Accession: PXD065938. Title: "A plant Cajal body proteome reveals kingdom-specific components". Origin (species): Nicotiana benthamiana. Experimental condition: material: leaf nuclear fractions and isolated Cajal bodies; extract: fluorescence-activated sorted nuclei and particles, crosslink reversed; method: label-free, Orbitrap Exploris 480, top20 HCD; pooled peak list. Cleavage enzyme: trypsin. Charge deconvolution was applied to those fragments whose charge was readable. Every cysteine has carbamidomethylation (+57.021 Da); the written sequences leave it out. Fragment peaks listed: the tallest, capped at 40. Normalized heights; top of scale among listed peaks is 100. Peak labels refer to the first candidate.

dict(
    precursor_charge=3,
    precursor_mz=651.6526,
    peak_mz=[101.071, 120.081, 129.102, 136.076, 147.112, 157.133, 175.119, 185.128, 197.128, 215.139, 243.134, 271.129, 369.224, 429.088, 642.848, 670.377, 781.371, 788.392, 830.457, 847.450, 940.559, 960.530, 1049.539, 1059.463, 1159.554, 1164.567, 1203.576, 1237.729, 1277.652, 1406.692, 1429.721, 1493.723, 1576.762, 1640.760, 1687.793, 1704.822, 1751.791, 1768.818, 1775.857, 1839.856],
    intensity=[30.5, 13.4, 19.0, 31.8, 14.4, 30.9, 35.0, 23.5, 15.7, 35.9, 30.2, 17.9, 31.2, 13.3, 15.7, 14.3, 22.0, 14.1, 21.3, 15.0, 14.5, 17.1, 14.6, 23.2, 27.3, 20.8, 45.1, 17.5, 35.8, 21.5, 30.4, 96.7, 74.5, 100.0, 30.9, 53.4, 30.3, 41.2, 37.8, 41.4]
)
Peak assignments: imm(Q) at 101.07, a(2) at 157.13, y(1) at 175.12, b(2) at 185.13, LT-H2O internal at 197.13, LT internal at 215.14, EL internal at 243.13, y(8) at 1049.54, y(9) at 1164.57, y(10) at 1277.65, y(11) at 1406.69, y(12)-CH4SO at 1429.72, y(12) at 1493.72, y(13)-CH4SO at 1576.76, y(13) at 1640.76, y(14)-CH4SO at 1704.82, y(14)-NH3 at 1751.79, y(14) at 1768.82, y(15)-CH4SO at 1775.86, y(15) at 1839.86
Sequence: LAQM(ox)SELDREM(ox)ILTDR, very high
Modified residues: oxidation on M4 and oxidation on M11
Molecular formula: C79H137N23O30S2
Precursor mass error: +0.8 ppm
Matched intensity: 66%
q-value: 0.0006
Order not fixed by the main ion series: R9-D15